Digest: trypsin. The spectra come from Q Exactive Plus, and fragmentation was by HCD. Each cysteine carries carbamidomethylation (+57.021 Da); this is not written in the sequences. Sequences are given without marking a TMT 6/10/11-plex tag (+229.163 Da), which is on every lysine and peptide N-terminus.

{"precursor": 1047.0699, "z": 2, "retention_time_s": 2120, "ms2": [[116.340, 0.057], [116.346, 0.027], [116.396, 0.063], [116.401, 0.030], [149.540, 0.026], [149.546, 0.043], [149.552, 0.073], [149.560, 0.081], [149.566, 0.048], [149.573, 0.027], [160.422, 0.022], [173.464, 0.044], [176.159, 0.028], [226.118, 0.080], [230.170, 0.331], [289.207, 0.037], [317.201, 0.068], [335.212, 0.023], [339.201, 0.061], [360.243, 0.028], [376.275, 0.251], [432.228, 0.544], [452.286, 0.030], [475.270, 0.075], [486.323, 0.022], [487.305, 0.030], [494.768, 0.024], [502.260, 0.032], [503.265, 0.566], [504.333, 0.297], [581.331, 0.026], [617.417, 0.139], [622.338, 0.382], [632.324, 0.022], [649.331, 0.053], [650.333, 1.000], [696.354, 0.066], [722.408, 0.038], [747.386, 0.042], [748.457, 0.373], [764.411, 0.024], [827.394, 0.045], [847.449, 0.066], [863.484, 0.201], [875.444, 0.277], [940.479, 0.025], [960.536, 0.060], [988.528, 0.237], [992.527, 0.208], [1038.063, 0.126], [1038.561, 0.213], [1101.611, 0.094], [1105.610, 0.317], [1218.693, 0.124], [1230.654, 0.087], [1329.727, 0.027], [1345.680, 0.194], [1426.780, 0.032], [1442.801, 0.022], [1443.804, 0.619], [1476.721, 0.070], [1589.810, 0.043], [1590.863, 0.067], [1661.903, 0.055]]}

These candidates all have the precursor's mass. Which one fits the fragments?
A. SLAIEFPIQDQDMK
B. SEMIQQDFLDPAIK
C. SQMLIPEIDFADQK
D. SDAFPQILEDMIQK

Option D. Number of matched b and y ions: 3 for A, 2 for B, 4 for C and 24 for D.

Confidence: confident, 99%
Interpreted peaks: 376.275 [y1] | 504.333 [y2] | 617.417 [y3] | 748.457 [y4] | 863.484 [y5] | 992.527 [y6] | 1105.610 [y7] | 1218.693 [y8] | 1443.804 [y10] | 722.408 [y10^2] | 1590.863 [y11] | 1661.903 [y12] | 317.201 [b1] | 432.228 [b2] | 503.265 [b3] | 650.333 [b4] | 747.386 [b5] | 875.444 [b6] | 988.528 [b7] | 1101.611 [b8] | 1230.654 [b9] | 1345.680 [b10] | 1476.721 [b11] | 1589.810 [b12] | 486.323 [y2-H2O] | 487.305 [y2-NH3] | 1329.727 [y9-NH3] | 1426.780 [y10-NH3] | 632.324 [b4-H2O] | 289.207 [a1] | 475.270 [a3] | 622.338 [a4] | 847.449 [a6] | 960.536 [a7] | 1038.063 [p-H2O^2] | 1038.561 [p-NH3^2] | 226.118 [internal PQ] | 339.201 [internal PQI] | 452.286 [internal PQIL] | 581.331 [internal PQILE] | 696.354 [internal PQILED] | 230.170 [tag ion]